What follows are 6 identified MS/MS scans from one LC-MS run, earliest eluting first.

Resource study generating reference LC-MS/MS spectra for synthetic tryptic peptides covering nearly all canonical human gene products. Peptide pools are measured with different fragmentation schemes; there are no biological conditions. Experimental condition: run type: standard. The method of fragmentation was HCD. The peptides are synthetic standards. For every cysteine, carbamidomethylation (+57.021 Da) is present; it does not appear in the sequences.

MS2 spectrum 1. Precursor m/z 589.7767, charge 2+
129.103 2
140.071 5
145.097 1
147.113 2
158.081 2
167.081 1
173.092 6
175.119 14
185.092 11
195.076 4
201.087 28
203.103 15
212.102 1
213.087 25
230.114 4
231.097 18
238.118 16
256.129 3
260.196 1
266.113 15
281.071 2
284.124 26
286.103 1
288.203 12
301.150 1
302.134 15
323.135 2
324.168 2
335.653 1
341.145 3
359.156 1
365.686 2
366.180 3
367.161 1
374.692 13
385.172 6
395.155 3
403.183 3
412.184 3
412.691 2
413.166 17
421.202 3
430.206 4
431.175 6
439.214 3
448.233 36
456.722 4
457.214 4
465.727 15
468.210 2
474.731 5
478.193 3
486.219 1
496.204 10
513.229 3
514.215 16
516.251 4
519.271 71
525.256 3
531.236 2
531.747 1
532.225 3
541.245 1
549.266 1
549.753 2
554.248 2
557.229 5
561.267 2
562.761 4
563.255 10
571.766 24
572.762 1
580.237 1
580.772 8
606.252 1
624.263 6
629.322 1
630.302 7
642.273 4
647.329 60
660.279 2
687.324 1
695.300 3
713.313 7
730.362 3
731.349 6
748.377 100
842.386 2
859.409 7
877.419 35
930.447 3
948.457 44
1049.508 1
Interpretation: ETAETQACLR
Est. probability: 0.99
Modifications: only the fixed ones; Formula: C46H79N15O19S; Share of listed intensity explained: 78%
Peaks accounted for: [(145.097, "int TA-CO"), (173.092, "int TA"), (175.119, "y1"), (201.087, "int AE"), (203.103, "a2"), (212.102, "int TQ-H2O"), (213.087, "b2-H2O"), (230.114, "int TQ"), (231.097, "b2"), (284.124, "b3-H2O"), (288.203, "y2"), (301.150, "int TQA"), (302.134, "b3"), (324.168, "y5++"), (341.145, "int ETQ-H2O"), (359.156, "int ETQ"), (365.686, "y6-H2O++"), (366.180, "y6-NH3++"), (374.692, "y6++"), (403.183, "a4"), (413.166, "b4-H2O"), (430.206, "y7-H2O++"), (431.175, "b4"), (439.214, "y7++"), (448.233, "y3"), (465.727, "y8-H2O++"), (474.731, "y8++"), (514.215, "b5-H2O"), (516.251, "y9-H2O++"), (519.271, "y4"), (525.256, "y9++"), (532.225, "b5"), (580.772, "parent-H2O++"), (630.302, "y5-NH3"), (642.273, "b6-H2O"), (647.329, "y5"), (660.279, "b6"), (713.313, "b7-H2O"), (730.362, "y6-H2O"), (731.349, "y6-NH3"), (748.377, "y6"), (859.409, "y7-H2O"), (877.419, "y7"), (930.447, "y8-H2O"), (948.457, "y8"), (1049.508, "y9")]

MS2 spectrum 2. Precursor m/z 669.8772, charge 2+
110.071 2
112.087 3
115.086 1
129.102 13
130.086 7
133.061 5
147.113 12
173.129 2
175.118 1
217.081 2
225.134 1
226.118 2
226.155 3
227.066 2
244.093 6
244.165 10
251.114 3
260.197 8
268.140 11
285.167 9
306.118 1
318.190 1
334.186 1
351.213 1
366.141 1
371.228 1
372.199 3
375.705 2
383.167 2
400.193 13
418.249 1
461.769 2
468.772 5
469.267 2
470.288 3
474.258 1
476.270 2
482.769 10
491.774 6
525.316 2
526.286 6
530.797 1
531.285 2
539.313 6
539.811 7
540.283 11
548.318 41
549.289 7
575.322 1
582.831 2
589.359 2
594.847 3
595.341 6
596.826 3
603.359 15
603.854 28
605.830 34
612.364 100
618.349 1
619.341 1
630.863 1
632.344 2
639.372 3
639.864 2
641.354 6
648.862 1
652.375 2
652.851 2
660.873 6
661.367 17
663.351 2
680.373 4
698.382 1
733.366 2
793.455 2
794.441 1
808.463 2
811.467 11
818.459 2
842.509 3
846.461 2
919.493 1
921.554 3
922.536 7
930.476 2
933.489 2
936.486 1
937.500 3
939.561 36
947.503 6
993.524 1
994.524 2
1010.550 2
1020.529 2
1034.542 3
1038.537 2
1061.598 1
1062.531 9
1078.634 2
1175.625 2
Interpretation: DQRPPRLSEIK
Est. probability: 0.99
Modifications: none; Formula: C57H99N19O18; Share of listed intensity explained: 57%
Peaks accounted for: [(112.087, "imm. R-NH3"), (129.102, "y1-H2O"), (130.086, "y1-NH3"), (147.113, "y1"), (217.081, "int SE"), (227.066, "b2-NH3"), (244.093, "b2"), (260.197, "y2"), (285.167, "int QR"), (351.213, "int RPP"), (371.228, "y3-H2O"), (372.199, "a3"), (375.705, "b6++"), (383.167, "b3-NH3"), (400.193, "b3"), (461.769, "y8-NH3++"), (470.288, "y8++"), (476.270, "y4"), (540.283, "b9++"), (589.359, "y5"), (596.826, "b10++"), (603.359, "y10-H2O++"), (603.854, "y10-NH3++"), (612.364, "y10++"), (660.873, "parent-H2O++"), (661.367, "parent-NH3++"), (680.373, "int PPRLSE"), (842.509, "y7"), (846.461, "b7-NH3"), (921.554, "y8-H2O"), (922.536, "y8-NH3"), (933.489, "b8-NH3"), (939.561, "y8"), (1062.531, "b9-NH3"), (1078.634, "y9-NH3"), (1175.625, "b10-NH3")]

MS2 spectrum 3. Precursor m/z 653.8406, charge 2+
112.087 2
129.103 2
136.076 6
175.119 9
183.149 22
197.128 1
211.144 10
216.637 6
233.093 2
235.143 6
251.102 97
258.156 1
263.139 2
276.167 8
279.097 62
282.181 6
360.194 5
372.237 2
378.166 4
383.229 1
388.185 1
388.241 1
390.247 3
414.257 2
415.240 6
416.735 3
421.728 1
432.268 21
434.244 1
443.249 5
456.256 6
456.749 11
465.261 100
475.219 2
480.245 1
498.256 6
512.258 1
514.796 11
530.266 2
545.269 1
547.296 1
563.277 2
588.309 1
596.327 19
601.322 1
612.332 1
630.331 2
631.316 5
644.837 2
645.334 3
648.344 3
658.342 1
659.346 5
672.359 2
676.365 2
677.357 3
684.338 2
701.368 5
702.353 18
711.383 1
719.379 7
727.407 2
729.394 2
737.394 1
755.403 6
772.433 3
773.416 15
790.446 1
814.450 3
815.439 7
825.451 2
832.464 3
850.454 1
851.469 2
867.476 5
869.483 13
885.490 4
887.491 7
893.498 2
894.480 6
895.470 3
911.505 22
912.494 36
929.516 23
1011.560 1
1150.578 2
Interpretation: DYVPIATDRTR
Est. probability: 0.99
Modifications: none; Formula: C56H91N17O19; Share of listed intensity explained: 83%
Peaks accounted for: [(112.087, "imm. R-NH3"), (136.076, "imm. Y"), (175.119, "y1"), (183.149, "int PI-CO"), (197.128, "int VP"), (211.144, "int PI"), (235.143, "int YV-CO"), (251.102, "a2"), (258.156, "y2-H2O"), (263.139, "int YV"), (276.167, "y2"), (279.097, "b2"), (282.181, "int PIA"), (360.194, "y6++"), (378.166, "b3"), (383.229, "int PIAT"), (414.257, "y3-H2O"), (415.240, "y3-NH3"), (416.735, "y7++"), (432.268, "y3"), (456.256, "y8-H2O++"), (456.749, "y8-NH3++"), (465.261, "y8++"), (475.219, "b4"), (498.256, "int PIATD"), (514.796, "y9++"), (530.266, "y4-NH3"), (547.296, "y4"), (588.309, "b5"), (596.327, "y10++"), (630.331, "y5-H2O"), (631.316, "y5-NH3"), (644.837, "parent-H2O++"), (645.334, "parent-NH3++"), (648.344, "y5"), (659.346, "b6"), (701.368, "y6-H2O"), (702.353, "y6-NH3"), (719.379, "y6"), (814.450, "y7-H2O"), (815.439, "y7-NH3"), (832.464, "y7"), (911.505, "y8-H2O"), (912.494, "y8-NH3"), (929.516, "y8"), (1011.560, "y9-NH3")]

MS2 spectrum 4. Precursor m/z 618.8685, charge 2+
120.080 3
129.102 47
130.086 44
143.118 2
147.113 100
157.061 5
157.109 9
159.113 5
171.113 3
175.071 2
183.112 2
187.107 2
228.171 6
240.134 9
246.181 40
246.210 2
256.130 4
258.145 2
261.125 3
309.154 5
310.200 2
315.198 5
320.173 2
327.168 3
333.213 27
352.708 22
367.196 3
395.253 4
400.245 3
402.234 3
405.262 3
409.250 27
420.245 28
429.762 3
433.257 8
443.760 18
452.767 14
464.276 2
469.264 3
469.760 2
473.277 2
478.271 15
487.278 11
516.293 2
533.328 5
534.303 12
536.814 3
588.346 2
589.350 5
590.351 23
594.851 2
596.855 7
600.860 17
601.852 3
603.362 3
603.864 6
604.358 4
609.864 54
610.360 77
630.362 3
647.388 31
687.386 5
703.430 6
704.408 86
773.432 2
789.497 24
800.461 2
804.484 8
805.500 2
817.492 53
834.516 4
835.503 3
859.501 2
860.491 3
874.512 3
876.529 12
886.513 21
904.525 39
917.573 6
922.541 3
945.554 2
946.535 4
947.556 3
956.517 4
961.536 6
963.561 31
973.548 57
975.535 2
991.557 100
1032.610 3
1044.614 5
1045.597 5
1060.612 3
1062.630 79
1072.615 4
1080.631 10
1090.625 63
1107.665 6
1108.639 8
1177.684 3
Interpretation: RYLTIGLSSVK
Est. probability: 0.99
Modifications: none; Formula: C56H97N15O16; Share of listed intensity explained: 86%
Peaks accounted for: [(129.102, "y1-H2O"), (130.086, "y1-NH3"), (143.118, "int IG-CO"), (147.113, "y1"), (157.061, "int SS-H2O"), (159.113, "int SV-CO"), (171.113, "int IG"), (175.071, "int SS"), (187.107, "int SV"), (228.171, "y2-H2O"), (240.134, "int GLS-H2O"), (246.181, "y2"), (258.145, "int GLS"), (320.173, "b2"), (333.213, "y3"), (352.708, "b6++"), (400.245, "b7-H2O++"), (402.234, "y4-H2O"), (405.262, "a3"), (409.250, "b7++"), (420.245, "y4"), (433.257, "b3"), (443.760, "b8-H2O++"), (452.767, "b8++"), (487.278, "b9-H2O++"), (516.293, "b4-H2O"), (533.328, "y5"), (534.303, "b4"), (536.814, "b10-H2O++"), (590.351, "y6"), (609.864, "parent-H2O++"), (610.360, "parent-NH3++"), (630.362, "b5-NH3"), (647.388, "b5"), (687.386, "b6-NH3"), (703.430, "y7"), (704.408, "b6"), (789.497, "a7"), (800.461, "b7-NH3"), (804.484, "y8"), (817.492, "b7"), (876.529, "a8"), (886.513, "b8-H2O"), (904.525, "b8"), (917.573, "y9"), (963.561, "a9"), (973.548, "b9-H2O"), (991.557, "b9"), (1062.630, "a10"), (1072.615, "b10-H2O"), (1080.631, "y10"), (1090.625, "b10")]

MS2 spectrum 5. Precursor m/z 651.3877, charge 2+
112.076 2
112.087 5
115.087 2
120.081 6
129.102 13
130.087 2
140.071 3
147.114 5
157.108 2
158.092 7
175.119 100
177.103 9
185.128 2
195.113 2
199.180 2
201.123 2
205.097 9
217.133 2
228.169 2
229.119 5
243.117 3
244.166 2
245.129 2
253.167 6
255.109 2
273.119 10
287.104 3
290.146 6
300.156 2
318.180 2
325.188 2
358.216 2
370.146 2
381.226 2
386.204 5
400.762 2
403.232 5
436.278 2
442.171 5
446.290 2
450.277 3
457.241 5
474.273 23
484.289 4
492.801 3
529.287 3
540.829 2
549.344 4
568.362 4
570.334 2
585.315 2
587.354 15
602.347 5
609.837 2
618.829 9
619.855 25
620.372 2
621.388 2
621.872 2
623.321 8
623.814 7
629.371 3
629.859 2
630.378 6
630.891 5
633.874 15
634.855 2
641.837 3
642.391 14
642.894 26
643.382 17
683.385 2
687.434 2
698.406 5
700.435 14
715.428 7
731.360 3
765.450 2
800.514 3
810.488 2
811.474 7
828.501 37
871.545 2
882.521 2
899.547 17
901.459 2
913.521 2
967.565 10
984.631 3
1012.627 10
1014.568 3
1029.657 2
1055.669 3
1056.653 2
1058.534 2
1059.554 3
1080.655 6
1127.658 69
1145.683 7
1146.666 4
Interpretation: GFLRQLLALDR
Est. probability: 0.99
Modifications: none; Formula: C59H100N18O15; Share of listed intensity explained: 52%
Peaks accounted for: [(112.087, "imm. R-NH3"), (120.081, "imm. F"), (157.108, "y1-H2O"), (158.092, "y1-NH3"), (175.119, "y1"), (177.103, "a2"), (185.128, "int LA"), (201.123, "int LD-CO"), (205.097, "b2"), (229.119, "int LD"), (273.119, "y2-NH3"), (290.146, "y2"), (300.156, "int ALD"), (318.180, "b3"), (358.216, "b6++"), (386.204, "y3-NH3"), (403.232, "y3"), (450.277, "b8++"), (457.241, "y4-NH3"), (484.289, "y8-NH3++"), (492.801, "y8++"), (540.829, "y9-NH3++"), (549.344, "y9++"), (585.315, "b5-NH3"), (587.354, "y5"), (602.347, "b5"), (687.434, "a6"), (698.406, "b6-NH3"), (700.435, "y6"), (715.428, "b6"), (882.521, "b8-NH3"), (899.547, "b8"), (967.565, "y8-NH3"), (984.631, "a9"), (1012.627, "b9"), (1080.655, "y9-NH3"), (1127.658, "b10")]

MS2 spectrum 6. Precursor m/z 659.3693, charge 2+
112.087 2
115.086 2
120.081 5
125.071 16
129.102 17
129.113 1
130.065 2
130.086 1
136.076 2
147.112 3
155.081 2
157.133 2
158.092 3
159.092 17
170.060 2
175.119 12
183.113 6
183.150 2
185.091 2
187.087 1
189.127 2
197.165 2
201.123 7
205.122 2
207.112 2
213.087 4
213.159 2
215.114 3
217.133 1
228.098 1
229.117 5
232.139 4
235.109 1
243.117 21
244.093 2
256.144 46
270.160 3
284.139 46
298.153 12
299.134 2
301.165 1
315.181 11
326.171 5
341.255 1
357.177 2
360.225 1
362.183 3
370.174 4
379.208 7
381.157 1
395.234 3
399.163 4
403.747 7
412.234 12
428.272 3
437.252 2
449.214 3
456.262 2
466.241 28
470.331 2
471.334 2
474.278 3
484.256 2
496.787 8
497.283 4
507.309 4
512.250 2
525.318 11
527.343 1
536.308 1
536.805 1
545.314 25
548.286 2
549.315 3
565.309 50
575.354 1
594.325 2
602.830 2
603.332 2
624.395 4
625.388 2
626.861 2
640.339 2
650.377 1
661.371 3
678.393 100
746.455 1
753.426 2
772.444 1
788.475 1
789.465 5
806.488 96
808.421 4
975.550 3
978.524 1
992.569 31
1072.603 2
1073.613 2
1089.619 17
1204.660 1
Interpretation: LDPWKLVSFGR
Est. probability: 0.99
Modifications: none; Formula: C63H96N16O15; Share of listed intensity explained: 79%
Peaks accounted for: [(112.087, "imm. R-NH3"), (120.081, "imm. F"), (129.113, "imm. R"), (158.092, "y1-NH3"), (159.092, "imm. W"), (175.119, "y1"), (185.091, "int DP-CO"), (201.123, "a2"), (207.112, "int SF-CO"), (213.087, "int DP"), (213.159, "int LV"), (215.114, "y2-NH3"), (229.117, "b2"), (232.139, "y2"), (235.109, "int SF"), (256.144, "int PW-CO"), (284.139, "int PW"), (315.181, "int WK"), (326.171, "b3"), (341.255, "int KLV"), (362.183, "y3-NH3"), (379.208, "y3"), (395.234, "y7-NH3++"), (399.163, "int DPW"), (403.747, "y7++"), (412.234, "int PWK"), (449.214, "y4-NH3"), (466.241, "y4"), (484.256, "a4"), (496.787, "y8++"), (512.250, "b4"), (525.318, "int PWKL"), (536.308, "y9-H2O++"), (536.805, "y9-NH3++"), (545.314, "y9++"), (548.286, "y5-NH3"), (565.309, "y5"), (602.830, "y10++"), (603.332, "y10++ M+1"), (640.339, "b5"), (661.371, "y6-NH3"), (678.393, "y6"), (753.426, "b6"), (788.475, "y7-H2O"), (789.465, "y7-NH3"), (806.488, "y7"), (975.550, "y8-NH3"), (992.569, "y8"), (1072.603, "y9-NH3"), (1073.613, "y9-NH3 M+1"), (1089.619, "y9")]